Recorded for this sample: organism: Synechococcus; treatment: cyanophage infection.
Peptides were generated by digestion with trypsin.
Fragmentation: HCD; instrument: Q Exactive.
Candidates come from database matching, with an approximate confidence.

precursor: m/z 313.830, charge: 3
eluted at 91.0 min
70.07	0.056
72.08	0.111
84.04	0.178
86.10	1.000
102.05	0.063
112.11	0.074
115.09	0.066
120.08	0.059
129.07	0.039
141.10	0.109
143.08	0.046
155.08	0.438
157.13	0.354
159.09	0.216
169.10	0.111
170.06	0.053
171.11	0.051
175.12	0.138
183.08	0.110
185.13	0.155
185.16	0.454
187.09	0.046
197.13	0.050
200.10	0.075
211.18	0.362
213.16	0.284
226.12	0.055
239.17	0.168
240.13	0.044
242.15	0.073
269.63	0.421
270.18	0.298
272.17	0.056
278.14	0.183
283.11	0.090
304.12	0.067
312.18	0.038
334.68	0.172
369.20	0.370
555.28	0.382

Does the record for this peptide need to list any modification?
No, nothing to report.

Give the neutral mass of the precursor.
The expression (m/z − 1.00728) × 3 evaluates to 938.468 Da.

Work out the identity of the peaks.
y1	175.12
y2	312.18
y3	369.20
y4	555.28
y4++	278.14
y5++	334.68
y4-NH3++	269.63
b2-H2O	183.08
a1	102.05
int. AA-CO	115.09
int. AA	143.08
int. AL-CO	157.13
int. AL	185.13
imm E-H2O	84.04
imm L/I	86.10
imm W	159.09

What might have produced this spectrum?
EAALWGHR
Estimated confidence: 0.99

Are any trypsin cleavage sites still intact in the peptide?
No.

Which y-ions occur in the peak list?
y1, y2, y3, y4 and y5.